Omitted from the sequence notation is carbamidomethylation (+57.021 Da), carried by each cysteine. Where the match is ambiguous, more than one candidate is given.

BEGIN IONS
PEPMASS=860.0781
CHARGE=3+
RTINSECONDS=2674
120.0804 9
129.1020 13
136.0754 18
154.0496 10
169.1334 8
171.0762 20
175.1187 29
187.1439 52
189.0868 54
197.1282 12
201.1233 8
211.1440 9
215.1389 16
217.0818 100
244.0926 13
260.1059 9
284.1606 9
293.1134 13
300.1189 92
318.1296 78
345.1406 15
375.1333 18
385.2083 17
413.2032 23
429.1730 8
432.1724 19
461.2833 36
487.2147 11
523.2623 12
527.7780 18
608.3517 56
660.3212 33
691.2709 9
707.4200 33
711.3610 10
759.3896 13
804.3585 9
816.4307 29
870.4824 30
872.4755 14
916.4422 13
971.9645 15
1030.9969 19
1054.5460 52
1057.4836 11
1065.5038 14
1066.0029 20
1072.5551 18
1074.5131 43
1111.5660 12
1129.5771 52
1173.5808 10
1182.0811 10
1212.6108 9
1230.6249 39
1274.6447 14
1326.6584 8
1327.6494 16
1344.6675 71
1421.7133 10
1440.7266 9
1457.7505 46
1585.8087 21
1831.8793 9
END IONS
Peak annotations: 175.1187 y1, 461.2833 y4, 608.3517 y5, 707.4200 y6, 870.4824 y7, 1072.5551 y8, 1129.5771 y9, 1230.6249 y10, 1344.6675 y11, 1457.7505 y12, 1585.8087 y13, 1831.8793 y15, 916.4422 y15(2+), 1030.9969 y17(2+), 1074.5131 y18(2+), 217.0818 b2, 318.1296 b3, 1054.5460 y8-H2O, 527.7780 y8-H2O(2+), 1111.5660 y9-H2O, 1212.6108 y10-H2O, 1326.6584 y11-H2O, 1327.6494 y11-NH3, 1440.7266 y12-NH3, 971.9645 y16-NH3(2+), 1065.5038 y18-H2O(2+), 1066.0029 y18-NH3(2+), 300.1189 b3-H2O, 413.2032 b4-H2O, 189.0868 a2, 187.1439 int(TI-CO), 197.1282 int(TI-H2O), 201.1233 int(IS), 215.1389 int(TI), 244.0926 int(QD), 260.1059 int(MQ), 345.1406 int(TQD), 375.1333 int(QDM), 432.1724 int(STQD), 120.0804 Imm-F, 136.0754 Imm-Y
Candidates:
1) SETISTQDMQLNTGW[+15.9949]YVFGTKR | 0.99
Elemental formula: C112H172N30O38S; Calculated mass: 2577.2170 Da; Mass error: -1.7 ppm

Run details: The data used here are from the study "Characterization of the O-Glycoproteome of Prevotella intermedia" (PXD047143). Sample: Prevotella intermedia ATCC 25611 = DSM 20706. The sample: strain: ATCC 25611. The proteins were cleaved with trypsin. Acquired on Orbitrap Fusion Lumos.